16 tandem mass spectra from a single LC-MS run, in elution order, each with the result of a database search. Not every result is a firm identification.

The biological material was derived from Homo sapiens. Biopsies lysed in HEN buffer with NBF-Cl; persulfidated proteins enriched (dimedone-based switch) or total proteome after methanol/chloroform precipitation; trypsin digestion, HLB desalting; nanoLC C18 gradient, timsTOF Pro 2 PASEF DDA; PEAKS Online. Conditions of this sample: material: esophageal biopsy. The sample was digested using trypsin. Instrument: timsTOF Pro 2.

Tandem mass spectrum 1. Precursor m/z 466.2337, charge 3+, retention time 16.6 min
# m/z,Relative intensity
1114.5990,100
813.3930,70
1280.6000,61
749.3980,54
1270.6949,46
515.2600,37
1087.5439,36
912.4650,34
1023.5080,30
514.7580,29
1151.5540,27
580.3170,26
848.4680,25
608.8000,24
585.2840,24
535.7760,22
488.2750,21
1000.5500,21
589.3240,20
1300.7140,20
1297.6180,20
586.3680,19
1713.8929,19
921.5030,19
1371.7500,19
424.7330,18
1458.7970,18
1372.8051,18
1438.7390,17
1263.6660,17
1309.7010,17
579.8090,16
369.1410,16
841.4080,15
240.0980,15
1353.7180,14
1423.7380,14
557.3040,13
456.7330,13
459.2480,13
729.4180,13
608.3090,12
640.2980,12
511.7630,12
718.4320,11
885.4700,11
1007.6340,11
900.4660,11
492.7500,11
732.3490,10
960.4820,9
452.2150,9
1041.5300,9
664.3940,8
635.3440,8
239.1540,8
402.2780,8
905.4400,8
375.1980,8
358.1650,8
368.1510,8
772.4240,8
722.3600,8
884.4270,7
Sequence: VQEQVM[Dioxidation]M[Oxidation]TVKR
Match probability: 90%
Formula: C56H101N17O20S2
Calculated mass: 1395.6850 Da
Order taken from the database: E3-Q4, M6-T8, V9-R11
Ion assignments: y6 at 813.3930, y10-17 at 1280.6000, y6-64 at 749.3980, y7 at 912.4650, y9-18 at 1151.5540, y7-64 at 848.4680, y9^2+ at 585.2840, y10 at 1297.6180, y5-64 at 586.3680, y7-64^2+ at 424.7330, y7^2+ at 456.7330, y8-18^2+ at 511.7630, y3 at 402.2780

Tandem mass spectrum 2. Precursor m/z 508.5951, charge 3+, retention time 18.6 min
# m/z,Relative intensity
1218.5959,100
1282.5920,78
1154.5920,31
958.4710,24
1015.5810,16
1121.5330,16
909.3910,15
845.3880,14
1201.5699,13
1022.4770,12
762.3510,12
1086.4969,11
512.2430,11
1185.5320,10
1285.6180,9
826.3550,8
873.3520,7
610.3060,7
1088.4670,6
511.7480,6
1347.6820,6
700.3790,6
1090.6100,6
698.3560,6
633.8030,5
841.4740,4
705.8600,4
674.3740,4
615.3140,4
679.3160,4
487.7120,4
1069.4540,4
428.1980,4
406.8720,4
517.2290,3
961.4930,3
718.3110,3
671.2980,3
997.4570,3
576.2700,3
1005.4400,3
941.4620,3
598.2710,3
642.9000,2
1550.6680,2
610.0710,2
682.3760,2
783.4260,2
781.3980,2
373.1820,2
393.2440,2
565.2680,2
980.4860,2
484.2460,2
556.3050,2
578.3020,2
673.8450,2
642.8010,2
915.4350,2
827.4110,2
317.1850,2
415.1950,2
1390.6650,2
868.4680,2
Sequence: IKPVLMM[Dioxidation]NKM[Oxidation]DR
Match probability: 15%
Could also be: IKPVLM[Dioxidation]MNKM[Oxidation]DR (10%)
These differ only in where the modification sits.
Ion assignments (best match): y10-64 at 1218.5959, y10 at 1282.5920, y9-64 at 1121.5330, y7-64 at 909.3910, y8-64 at 1022.4770, y9 at 1185.5320, y11^2+ at 705.8600, y5-64 at 615.3140, y5 at 679.3160, y8-17 at 1069.4540, y10^3+ at 428.1980, y3-64 at 373.1820, y4 at 565.2680, y11-64^2+ at 673.8450

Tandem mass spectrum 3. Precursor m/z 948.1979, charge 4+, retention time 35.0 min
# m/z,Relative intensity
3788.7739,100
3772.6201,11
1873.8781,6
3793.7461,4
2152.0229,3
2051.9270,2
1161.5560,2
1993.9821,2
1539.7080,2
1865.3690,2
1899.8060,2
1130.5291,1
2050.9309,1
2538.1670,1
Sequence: GTEIHGQGRSQTSQ[Deamidated]AVTGGHTQIQAGSHTETVEQDR
Match probability: 30%
Could also be: GTEIHGQGRSQ[Deamidated]TSQAVTGGHTQIQAGSHTETVEQDR (10%); GTEIHGQ[Deamidated]GRSQTSQAVTGGHTQIQAGSHTETVEQDR (10%); GTEIHGQGR[Deamidated]SQTSQAVTGGHTQIQAGSHTETVEQDR (5%)
These differ only in where the modification sits.
Ion assignments (best match): y20 at 2152.0229, y19 M+1 at 2051.9270, y22^2+ at 1161.5560, b15 at 1539.7080, y32^3+ at 1130.5291, y19 at 2050.9309, y24 at 2538.1670

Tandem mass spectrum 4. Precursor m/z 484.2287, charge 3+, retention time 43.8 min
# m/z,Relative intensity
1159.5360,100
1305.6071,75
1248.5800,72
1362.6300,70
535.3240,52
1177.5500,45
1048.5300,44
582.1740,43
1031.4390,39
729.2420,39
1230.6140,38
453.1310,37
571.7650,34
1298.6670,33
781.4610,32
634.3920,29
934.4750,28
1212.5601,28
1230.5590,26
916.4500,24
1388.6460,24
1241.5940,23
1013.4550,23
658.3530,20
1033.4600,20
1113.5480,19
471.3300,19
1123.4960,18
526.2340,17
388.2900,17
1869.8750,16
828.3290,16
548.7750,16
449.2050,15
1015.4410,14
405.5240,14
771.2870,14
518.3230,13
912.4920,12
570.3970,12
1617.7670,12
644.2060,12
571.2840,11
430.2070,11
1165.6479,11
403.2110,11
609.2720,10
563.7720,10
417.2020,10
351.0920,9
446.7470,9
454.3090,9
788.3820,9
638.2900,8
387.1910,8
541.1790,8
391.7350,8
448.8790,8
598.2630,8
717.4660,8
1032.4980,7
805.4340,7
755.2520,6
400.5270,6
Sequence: TTAENEFVM[Oxidation]LKK with an aluminium ion in place of three protons (+23.958 Da) (unlocalised)
Match probability: 90%
Ion assignments: y9-18 at 1159.5360, y10 at 1248.5800, y4 at 535.3240, y9 at 1177.5500, y6 at 781.4610, y5 at 634.3920, y10-18 at 1230.5590, y9-64 at 1113.5480, y4-64 at 471.3300, y3 at 388.2900, y5-64 at 570.3970, y7-18^2+ at 446.7470, b5 at 541.1790, y6-64 at 717.4660

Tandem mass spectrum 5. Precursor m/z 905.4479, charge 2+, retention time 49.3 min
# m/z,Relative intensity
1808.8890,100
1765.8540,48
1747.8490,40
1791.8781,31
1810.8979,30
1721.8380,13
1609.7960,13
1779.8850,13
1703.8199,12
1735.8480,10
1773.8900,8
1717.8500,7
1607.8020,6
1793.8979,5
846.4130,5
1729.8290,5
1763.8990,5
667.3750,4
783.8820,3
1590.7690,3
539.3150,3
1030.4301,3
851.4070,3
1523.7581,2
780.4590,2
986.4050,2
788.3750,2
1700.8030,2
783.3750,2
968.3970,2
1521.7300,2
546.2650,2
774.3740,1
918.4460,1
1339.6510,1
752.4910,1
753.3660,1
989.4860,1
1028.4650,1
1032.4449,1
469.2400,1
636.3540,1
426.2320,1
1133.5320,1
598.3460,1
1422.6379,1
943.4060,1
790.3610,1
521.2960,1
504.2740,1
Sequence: ISPQIQLSGQTEQTQK, carrying an aluminium ion in place of three protons (+23.958 Da) at an undetermined site
Match probability: 40%
Ion assignments: b6 at 667.3750, b5 at 539.3150, y9 at 1030.4301, b7 at 780.4590, b4 at 426.2320, y8 at 943.4060, y4 at 504.2740

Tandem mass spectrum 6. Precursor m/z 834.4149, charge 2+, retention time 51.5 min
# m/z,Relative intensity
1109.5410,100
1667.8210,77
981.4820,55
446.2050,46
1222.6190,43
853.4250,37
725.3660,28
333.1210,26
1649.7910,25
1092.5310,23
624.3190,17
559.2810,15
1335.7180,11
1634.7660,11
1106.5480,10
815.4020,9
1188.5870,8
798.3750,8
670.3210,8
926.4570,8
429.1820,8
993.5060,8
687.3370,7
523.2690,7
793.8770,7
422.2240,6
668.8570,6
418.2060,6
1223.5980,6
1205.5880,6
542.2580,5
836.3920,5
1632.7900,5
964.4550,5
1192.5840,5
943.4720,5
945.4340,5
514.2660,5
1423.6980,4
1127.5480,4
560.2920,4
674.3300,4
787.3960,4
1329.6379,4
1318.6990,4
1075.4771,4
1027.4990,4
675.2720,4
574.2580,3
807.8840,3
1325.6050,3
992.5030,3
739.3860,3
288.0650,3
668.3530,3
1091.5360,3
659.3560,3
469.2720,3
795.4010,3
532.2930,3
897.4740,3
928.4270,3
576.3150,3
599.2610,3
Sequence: W[Dioxidation]NLLQQQTTTTSSK
Match probability: 90%
Formula: C70H114N20O27
Calculated mass: 1666.8162 Da
Order taken from the database: W1-N2, T11-K14
Ion assignments: y10 at 1109.5410, precursor at 1667.8210, y9 at 981.4820, b3 at 446.2050, y11 at 1222.6190, y8 at 853.4250, y7 at 725.3660, b2 at 333.1210, y10-17 at 1092.5310, y6 at 624.3190, b4 at 559.2810, y12 at 1335.7180, b6 at 815.4020, b6-17 at 798.3750, b5-17 at 670.3210, b3-17 at 429.1820, b5 at 687.3370, y5 at 523.2690, y4 at 422.2240, a3 at 418.2060, y11-17 at 1205.5880, b4-17 at 542.2580, y8-17 at 836.3920, y9-17 at 964.4550, b7 at 943.4720, b9-18 at 1127.5480, b11-18 at 1329.6379, y12-17 at 1318.6990, b8-17 at 1027.4990, y12^2+ at 668.3530, y10-18 at 1091.5360, y12-18^2+ at 659.3560

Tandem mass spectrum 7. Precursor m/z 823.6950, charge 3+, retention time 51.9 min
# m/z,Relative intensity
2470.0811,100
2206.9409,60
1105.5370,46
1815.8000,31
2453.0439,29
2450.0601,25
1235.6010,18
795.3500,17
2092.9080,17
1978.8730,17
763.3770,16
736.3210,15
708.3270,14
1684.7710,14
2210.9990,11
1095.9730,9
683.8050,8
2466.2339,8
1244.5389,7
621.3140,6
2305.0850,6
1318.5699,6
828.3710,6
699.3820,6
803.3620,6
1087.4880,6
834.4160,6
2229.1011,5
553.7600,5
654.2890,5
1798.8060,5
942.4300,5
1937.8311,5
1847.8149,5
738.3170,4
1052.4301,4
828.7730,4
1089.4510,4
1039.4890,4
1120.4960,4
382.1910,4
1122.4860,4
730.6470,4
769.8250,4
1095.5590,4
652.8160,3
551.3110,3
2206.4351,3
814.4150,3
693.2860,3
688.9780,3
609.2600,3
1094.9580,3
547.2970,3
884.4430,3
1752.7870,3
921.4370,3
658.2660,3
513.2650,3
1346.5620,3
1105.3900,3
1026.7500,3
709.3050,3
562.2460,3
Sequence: YVNNYTNSFGGEW[Oxidation]SAPDTM[Oxidation]KR
Match probability: 35%
Ion assignments: y19 at 2206.9409, y16 at 1815.8000, y18 at 2092.9080, y17 at 1978.8730, y6 at 763.3770, y19^3+ at 736.3210, y12^2+ at 683.8050, a12 at 1318.5699, y6-64 at 699.3820, y7 at 834.4160, y9-17^2+ at 553.7600, b5 at 654.2890, b6-17 at 738.3170, y6^2+ at 382.1910, y19-18^2+ at 1094.9580, y8 at 921.4370, b12 at 1346.5620

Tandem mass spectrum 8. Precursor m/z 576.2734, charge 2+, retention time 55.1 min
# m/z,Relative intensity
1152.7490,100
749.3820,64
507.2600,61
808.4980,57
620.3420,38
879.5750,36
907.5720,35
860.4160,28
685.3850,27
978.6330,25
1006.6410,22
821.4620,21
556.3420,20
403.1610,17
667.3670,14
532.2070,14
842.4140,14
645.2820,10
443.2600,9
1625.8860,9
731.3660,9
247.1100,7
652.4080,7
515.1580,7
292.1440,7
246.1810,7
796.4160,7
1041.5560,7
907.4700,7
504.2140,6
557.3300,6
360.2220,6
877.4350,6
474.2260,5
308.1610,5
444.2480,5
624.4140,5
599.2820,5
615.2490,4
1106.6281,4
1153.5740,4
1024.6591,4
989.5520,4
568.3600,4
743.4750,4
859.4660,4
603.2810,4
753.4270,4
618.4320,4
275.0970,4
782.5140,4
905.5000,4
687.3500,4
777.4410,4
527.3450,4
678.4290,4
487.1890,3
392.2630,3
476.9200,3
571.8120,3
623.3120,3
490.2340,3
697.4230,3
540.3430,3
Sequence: [Glu->pyro-Glu]-EYQELM[Oxidation]NVK
Match probability: 75%
Ion assignments: y6 at 749.3820, y4 at 507.2600, y5 at 620.3420, y7-17 at 860.4160, y6-64 at 685.3850, y5-64 at 556.3420, b3 at 403.1610, b4 at 532.2070, b5 at 645.2820, y4-64 at 443.2600, y6-18 at 731.3660, a2 at 247.1100, y2 at 246.1810, internal ELM[Oxidation]N at 504.2140, y3 at 360.2220, y7 at 877.4350, y4-17 at 490.2340

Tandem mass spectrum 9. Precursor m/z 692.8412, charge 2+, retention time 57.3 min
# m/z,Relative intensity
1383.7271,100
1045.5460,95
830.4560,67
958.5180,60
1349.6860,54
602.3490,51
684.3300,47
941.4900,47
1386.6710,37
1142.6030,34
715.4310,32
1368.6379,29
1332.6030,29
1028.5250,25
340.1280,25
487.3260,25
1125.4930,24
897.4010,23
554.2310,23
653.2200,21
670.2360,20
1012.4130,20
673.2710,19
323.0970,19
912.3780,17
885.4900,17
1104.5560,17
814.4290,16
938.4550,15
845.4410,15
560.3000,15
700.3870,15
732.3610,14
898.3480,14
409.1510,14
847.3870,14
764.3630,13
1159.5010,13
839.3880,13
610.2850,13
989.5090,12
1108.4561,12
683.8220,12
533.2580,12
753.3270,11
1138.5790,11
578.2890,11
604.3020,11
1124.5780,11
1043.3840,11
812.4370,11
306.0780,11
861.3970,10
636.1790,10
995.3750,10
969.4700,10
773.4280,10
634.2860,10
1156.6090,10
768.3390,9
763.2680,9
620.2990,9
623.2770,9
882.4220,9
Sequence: NNQ[Ammonia-loss]SQDLDNLIK
Match probability: 40%
Could also be: N[Ammonia-loss]NQSQDLDNLIK (20%); NN[Ammonia-loss]QSQDLDNLIK (20%)
These differ only in where the modification sits.
Ion assignments (best match): y9 at 1045.5460, y7 at 830.4560, y8 at 958.5180, y5 at 602.3490, precursor-17^2+ at 684.3300, y8-17 at 941.4900, y6 at 715.4310, y9-17 at 1028.5250, b3 at 340.1280, y4 at 487.3260, b10 at 1125.4930, b6-17 at 653.2200, b6 at 670.2360, b9 at 1012.4130, b3-17 at 323.0970, b8 at 898.3480, b4-18 at 409.1510, b10-17 at 1108.4561, precursor-18^2+ at 683.8220, y10-18 at 1138.5790, y7-18 at 812.4370, b9-17 at 995.3750

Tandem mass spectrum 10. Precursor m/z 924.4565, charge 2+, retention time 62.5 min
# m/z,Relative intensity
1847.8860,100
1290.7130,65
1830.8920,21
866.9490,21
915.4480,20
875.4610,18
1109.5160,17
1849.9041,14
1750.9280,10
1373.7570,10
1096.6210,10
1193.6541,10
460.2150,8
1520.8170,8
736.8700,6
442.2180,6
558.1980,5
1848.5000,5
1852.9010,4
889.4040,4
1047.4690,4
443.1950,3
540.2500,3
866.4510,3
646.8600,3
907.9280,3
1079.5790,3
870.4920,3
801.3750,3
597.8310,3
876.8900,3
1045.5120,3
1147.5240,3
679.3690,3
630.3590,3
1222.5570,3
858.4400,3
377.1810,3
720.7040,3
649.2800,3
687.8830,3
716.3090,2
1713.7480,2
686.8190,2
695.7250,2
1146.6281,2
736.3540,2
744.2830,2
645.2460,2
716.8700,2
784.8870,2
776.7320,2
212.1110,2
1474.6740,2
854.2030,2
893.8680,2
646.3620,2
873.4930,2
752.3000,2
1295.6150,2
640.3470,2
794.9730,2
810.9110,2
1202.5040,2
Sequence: QTFT[Phospho]PPPQLQQQQVK
Match probability: 99%
Formula: C79H127N22O27P
Calculated mass: 1846.8979 Da
Order taken from the database: Q1-F3, P7-Q10, Q13-K15
Ion assignments: y11 at 1290.7130, precursor-18^2+ at 915.4480, precursor-98^2+ at 875.4610, y12-98 at 1373.7570, y9 at 1096.6210, y10 at 1193.6541, b4-98 at 460.2150, y13-98 at 1520.8170, b4 at 558.1980, y9-17 at 1079.5790, y13-17^2+ at 801.3750, y5 at 630.3590, b3 at 377.1810, b12 at 1474.6740, b6 at 752.3000

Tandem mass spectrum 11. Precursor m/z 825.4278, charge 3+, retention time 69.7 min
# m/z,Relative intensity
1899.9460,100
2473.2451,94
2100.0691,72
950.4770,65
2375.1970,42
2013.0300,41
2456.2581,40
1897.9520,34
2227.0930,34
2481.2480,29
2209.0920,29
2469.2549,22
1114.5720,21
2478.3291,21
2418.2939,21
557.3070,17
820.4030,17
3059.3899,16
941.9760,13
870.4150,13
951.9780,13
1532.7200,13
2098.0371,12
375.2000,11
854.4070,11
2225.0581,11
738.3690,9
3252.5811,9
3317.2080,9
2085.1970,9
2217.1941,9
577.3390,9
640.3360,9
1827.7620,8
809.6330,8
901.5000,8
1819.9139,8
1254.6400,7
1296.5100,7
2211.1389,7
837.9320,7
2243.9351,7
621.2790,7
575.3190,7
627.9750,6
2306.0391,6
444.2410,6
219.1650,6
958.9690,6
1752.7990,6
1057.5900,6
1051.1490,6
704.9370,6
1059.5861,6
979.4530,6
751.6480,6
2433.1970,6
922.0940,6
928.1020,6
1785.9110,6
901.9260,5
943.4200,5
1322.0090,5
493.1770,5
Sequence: unidentified

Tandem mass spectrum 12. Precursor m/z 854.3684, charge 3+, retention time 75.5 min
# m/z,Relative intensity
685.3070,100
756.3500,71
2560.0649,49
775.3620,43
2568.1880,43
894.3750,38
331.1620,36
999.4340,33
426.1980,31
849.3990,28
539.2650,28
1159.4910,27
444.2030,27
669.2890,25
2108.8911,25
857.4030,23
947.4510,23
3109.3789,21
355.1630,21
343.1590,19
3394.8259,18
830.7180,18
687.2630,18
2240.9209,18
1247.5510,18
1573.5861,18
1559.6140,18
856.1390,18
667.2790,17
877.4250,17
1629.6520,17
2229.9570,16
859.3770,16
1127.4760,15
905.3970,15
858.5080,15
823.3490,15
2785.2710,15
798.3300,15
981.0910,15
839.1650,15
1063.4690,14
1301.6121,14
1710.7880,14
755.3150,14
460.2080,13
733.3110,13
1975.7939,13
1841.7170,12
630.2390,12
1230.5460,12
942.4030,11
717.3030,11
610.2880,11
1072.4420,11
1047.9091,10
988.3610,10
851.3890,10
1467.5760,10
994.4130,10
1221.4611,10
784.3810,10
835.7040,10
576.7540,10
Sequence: DNLTLW[Dioxidation]TADNAGEEGGEAPQEPQS
Match probability: 40%
Ion assignments: y6 at 685.3070, y7 at 756.3500, b6 at 775.3620, y3 at 331.1620, y10 at 999.4340, b4-18 at 426.1980, b10-17 at 1159.4910, b4 at 444.2030, b8 at 947.4510, internal PQE at 355.1630, b3 at 343.1590, b11 at 1247.5510, b7-17 at 859.3770, y4 at 460.2080, b11-17 at 1230.5460, y9 at 942.4030

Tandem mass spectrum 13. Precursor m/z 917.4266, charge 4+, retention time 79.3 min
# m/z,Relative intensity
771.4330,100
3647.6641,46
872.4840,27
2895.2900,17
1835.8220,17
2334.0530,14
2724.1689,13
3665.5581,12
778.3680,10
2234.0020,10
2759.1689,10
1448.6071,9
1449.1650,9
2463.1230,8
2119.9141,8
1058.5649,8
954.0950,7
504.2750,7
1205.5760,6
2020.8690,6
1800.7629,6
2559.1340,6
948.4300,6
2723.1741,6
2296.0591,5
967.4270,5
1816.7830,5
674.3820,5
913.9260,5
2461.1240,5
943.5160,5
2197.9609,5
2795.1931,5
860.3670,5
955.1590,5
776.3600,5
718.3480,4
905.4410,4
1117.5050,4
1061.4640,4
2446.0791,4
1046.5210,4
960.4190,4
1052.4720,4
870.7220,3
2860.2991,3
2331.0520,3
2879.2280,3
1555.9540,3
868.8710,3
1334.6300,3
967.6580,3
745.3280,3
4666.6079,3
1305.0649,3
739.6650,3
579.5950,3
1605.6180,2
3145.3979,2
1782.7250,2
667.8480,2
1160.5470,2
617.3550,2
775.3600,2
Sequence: KNHEEEMKEFSNQVVGQVNVEMDATPGIDLTR, carrying a sodium ion in place of a proton (+21.982 Da) at an undetermined site
Match probability: 40%
Ion assignments: y7 at 771.4330, y8 at 872.4840, b23 at 2724.1689, y10 at 1058.5649, y4 at 504.2750, y6 at 674.3820, b21-17 at 2461.1240, y9 at 943.5160, b24 at 2795.1931, b20-18 at 2331.0520, b25-17 at 2879.2280, b22^2+ at 1305.0649, b28-18 at 3145.3979, y5 at 617.3550

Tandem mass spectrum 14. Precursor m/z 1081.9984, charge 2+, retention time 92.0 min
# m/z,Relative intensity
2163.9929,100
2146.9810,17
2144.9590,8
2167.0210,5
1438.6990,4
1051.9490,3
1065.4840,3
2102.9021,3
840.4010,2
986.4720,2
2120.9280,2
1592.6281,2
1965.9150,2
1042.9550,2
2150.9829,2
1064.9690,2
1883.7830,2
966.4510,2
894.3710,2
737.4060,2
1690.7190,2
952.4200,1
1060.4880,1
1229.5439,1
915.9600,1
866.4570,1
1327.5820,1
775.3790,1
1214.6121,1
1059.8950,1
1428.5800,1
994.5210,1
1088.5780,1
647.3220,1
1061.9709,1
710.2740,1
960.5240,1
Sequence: QAWFIENEEQEYVQTVK plus a sodium ion in place of a proton (+21.982 Da), site not determined
Match probability: 40%
Ion assignments: y6 at 737.4060, y7 at 866.4570, b6 at 775.3790, y8 at 994.5210

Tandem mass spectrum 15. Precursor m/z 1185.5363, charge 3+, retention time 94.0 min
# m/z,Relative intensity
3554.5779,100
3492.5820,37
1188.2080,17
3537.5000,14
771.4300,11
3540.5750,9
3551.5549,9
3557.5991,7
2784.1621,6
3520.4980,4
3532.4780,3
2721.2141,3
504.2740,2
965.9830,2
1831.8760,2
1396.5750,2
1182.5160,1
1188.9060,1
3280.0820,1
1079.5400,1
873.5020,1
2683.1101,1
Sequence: NHEEEMKEFSNQVVGQVNVEM[Oxidation]DATPGIDLTR plus a sodium ion in place of a proton (+21.982 Da), site not determined
Match probability: 40%
Ion assignments: precursor at 3554.5779, y7 at 771.4300, b24 at 2784.1621, y4 at 504.2740, y18^2+ at 965.9830, y17 at 1831.8760, y20^2+ at 1079.5400, b23 at 2683.1101

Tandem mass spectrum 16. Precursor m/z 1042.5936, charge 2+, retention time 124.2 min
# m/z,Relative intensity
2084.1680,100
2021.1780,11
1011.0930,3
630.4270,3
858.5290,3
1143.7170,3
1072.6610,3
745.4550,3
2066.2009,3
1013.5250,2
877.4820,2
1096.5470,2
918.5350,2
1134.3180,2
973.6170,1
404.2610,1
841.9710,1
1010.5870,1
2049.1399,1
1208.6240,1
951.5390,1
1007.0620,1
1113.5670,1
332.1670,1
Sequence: AIM[Oxidation]VKGVD[Dehydrated]EATIIDILTKR
Match probability: 20%
Could also be: AIM[Oxidation]VKGVDE[Dehydrated]ATIIDILTKR (15%)
These differ only in where the modification sits.
Ion assignments (best match): precursor at 2084.1680, y5 at 630.4270, y7 at 858.5290, y10 at 1143.7170, y9 at 1072.6610, y6 at 745.4550, b9-64 at 877.4820, b11-17 at 1096.5470, y3 at 404.2610, precursor-64^2+ at 1010.5870, b12-18 at 1208.6240, y18^2+ at 1007.0620, b11 at 1113.5670, b3 at 332.1670